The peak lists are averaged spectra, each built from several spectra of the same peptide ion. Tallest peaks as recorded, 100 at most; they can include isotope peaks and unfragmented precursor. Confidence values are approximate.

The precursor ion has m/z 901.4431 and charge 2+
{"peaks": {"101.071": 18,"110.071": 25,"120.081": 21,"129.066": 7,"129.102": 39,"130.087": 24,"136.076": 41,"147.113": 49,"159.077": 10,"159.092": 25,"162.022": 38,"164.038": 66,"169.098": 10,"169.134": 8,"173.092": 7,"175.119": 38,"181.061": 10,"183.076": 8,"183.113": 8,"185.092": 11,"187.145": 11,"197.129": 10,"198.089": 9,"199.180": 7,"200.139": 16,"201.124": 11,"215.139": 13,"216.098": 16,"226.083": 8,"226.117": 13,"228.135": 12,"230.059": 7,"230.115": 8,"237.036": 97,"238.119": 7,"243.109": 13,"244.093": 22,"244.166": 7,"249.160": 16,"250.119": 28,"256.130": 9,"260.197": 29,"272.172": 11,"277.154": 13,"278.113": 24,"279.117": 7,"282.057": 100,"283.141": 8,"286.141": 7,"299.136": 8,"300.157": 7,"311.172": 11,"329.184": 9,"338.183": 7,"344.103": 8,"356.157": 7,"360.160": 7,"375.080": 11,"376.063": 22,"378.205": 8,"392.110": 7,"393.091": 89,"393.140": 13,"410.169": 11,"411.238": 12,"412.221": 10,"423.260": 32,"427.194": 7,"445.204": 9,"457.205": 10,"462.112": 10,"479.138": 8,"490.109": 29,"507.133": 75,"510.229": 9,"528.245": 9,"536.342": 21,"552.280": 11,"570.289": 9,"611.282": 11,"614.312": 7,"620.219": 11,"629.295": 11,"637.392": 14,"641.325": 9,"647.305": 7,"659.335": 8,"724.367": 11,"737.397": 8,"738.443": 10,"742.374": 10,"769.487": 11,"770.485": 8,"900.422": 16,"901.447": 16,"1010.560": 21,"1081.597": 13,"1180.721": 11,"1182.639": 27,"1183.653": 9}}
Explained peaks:
y1: 147.11
imm(Y): 136.08
y1-H2O: 129.10
y3: 423.26
y2: 260.20
y11: 1182.64
y1-NH3: 130.09
y4: 536.34
y9: 1010.56
imm(Q): 101.07
precursor^2+: 901.45
y5: 637.39
y10: 1081.60
y6: 738.44
y11 13C: 1183.65
Candidate: [+104.0262]-C[+57.0215]QNITAGTNTTLYLK [high, 99%]
PTMs: benzoylation on the N-terminus and carbamidomethylation on C1
Molecular formula: C79H124N20O26S
Monoisotopic mass: 1800.8716 Da
Matched intensity: 21%
Source protein: Tryptophan synthase beta chain (trpB, P0A879)
Taxon: Escherichia coli
Order not fixed by the main ion series: C1-I4, G7-N9

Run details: The sample was prepared from Escherichia coli. Fragmentation method: HCD.